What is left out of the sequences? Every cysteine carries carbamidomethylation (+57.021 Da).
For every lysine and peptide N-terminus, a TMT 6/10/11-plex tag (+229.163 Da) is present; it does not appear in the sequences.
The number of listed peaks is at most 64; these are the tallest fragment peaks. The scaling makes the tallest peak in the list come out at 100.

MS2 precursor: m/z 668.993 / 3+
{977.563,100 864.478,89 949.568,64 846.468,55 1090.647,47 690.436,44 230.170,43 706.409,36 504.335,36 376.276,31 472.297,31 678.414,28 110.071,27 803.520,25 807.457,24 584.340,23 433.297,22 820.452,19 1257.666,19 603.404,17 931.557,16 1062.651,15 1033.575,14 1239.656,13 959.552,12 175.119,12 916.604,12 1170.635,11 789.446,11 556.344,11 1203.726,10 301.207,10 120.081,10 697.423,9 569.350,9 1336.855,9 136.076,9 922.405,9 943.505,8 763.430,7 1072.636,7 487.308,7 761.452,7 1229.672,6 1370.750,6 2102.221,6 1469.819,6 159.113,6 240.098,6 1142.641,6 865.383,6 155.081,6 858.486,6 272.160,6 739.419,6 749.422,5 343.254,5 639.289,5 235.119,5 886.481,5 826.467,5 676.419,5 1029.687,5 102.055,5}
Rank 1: APWIEQEGPEYWDR, 0.90
Calculated monoisotopic mass: 2003.9580 Da | Backbone bonds with an ion: 8 of 13 | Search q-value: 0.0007 | Source protein: HLA class I histocompatibility antigen, B alpha chain (HLA-B, P01889) | Location: 73-86 | Protein's organism: Homo sapiens | Stretches of unproven order: P2-W3, Q6-E7, P9-E10, Y11-D13
Fragment annotation: 102.06 -> immonium E, 136.08 -> immonium Y, 175.12 -> y1, 230.17 -> cleaved tag, 301.21 -> b1, 556.34 -> a3, 584.34 -> b3, 639.29 -> y4, 697.42 -> b4, 826.47 -> b5, 865.38 -> y6, 922.41 -> y7

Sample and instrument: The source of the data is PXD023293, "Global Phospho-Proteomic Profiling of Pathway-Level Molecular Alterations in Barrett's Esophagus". Source species: Homo sapiens. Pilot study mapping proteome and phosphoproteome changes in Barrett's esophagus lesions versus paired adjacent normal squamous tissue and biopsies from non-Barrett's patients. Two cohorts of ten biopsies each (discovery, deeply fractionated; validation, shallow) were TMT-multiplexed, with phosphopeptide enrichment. Sample conditions: material: esophageal biopsy; multiplexed: Barrett's esophagus, paired adjacent normal and non-Barrett's control biopsies. Enzymatic digestion was performed using trypsin. Spectra from Q Exactive HF-X. Fragments with a clear isotope pattern were recalculated as singly charged ions.